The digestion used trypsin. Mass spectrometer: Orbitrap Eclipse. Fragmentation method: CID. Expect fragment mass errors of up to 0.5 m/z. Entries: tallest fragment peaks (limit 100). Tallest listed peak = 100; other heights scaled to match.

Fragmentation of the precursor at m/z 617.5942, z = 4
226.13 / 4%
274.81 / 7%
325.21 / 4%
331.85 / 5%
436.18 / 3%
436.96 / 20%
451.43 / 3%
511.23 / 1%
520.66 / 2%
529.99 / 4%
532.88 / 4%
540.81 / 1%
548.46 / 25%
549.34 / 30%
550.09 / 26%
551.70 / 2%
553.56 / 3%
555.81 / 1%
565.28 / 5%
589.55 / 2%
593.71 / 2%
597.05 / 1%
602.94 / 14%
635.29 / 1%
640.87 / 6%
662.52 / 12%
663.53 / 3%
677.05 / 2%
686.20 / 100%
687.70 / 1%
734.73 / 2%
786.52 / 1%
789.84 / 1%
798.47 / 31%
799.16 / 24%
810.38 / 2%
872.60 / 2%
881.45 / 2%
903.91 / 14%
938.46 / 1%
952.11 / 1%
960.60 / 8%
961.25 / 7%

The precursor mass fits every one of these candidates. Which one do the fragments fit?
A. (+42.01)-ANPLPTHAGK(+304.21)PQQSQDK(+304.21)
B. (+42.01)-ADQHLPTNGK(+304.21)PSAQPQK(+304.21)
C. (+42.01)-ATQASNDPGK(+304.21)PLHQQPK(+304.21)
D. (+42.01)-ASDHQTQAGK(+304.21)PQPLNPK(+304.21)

D, (+42.01)-ASDHQTQAGK(+304.21)PQPLNPK(+304.21).

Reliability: firm, 99%
Labelled peaks: 451.43: y1, 548.46: y2, 274.81: y2++, 662.52: y3, 331.85: y3++, 872.60: y5, 436.96: y5++, 549.34: y7++, 529.99: y9+++, 881.45: b8, 938.46: b9, 686.20: b10++, 798.47: b12++, 903.91: b14++, 602.94: b14+++, 960.60: b15++, 663.53: y3 M+1